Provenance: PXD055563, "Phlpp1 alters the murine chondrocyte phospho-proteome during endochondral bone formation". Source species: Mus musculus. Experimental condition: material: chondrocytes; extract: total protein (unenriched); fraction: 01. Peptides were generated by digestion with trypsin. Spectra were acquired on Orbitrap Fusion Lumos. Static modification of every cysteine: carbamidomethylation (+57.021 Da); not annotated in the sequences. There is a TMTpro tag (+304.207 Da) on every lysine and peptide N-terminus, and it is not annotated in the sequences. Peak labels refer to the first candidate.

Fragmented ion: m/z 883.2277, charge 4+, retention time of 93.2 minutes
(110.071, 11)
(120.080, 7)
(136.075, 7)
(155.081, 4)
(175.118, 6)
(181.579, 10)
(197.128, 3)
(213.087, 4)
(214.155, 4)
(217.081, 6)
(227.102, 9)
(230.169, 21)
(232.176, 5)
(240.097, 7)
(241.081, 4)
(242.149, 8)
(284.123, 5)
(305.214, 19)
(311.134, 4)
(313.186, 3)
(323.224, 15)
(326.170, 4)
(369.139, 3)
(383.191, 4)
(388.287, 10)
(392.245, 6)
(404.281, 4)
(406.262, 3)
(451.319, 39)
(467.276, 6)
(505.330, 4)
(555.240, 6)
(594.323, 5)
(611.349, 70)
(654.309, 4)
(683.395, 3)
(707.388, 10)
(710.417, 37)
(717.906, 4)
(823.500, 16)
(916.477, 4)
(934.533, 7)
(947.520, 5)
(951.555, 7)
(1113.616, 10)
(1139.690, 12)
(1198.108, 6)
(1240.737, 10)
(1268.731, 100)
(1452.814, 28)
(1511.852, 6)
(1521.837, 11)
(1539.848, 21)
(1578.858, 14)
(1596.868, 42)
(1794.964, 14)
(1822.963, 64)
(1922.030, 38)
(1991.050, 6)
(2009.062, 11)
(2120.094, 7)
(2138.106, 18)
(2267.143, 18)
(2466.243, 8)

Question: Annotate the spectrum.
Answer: 451.319 y1; 611.349 y2; 710.417 y3; 823.500 y4; 951.555 y5; 1991.050 y15; 392.245 b1; 505.330 b2; 707.388 b4; 1139.690 b5; 1268.731 b6; 683.395 b7^2; 1452.814 b8; 1539.848 b9; 1596.868 b10; 1822.963 b12; 1922.030 b13; 2009.062 b14; 2138.106 b15; 2267.143 b16; 1198.108 b17^2; 2466.243 b18; 594.323 y2-17; 934.533 y5-17; 717.906 b8-18^2; 1578.858 b10-18; 2120.094 b15-18; 1240.737 a6; 1511.852 a9; 1794.964 a12; 155.081 GP internal; 214.155 LQ-28 internal; 217.081 SE internal; 227.102 EP internal; 242.149 LQ internal; 284.123 GPE internal; 313.186 QAL internal; 326.170 PEV internal; 383.191 GPEV internal; 555.240 PSSGPE internal; 305.214 cleaved tag

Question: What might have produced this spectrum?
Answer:
- SLSDKEPSSGPEVSEEQALQLVCK [99%]

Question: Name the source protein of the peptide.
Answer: Ubiquitin conjugation factor E4 B (Ube4b, Q9ES00), residues 141 to 164 (other genes whose proteins hold it: 2).

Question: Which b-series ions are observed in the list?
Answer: b1, b2, b4, b5, b6, b7, b8, b9, b10, b12, b13, b14, b15, b16, b17 and b18.

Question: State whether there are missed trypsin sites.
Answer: Yes: after K5 (1 in all).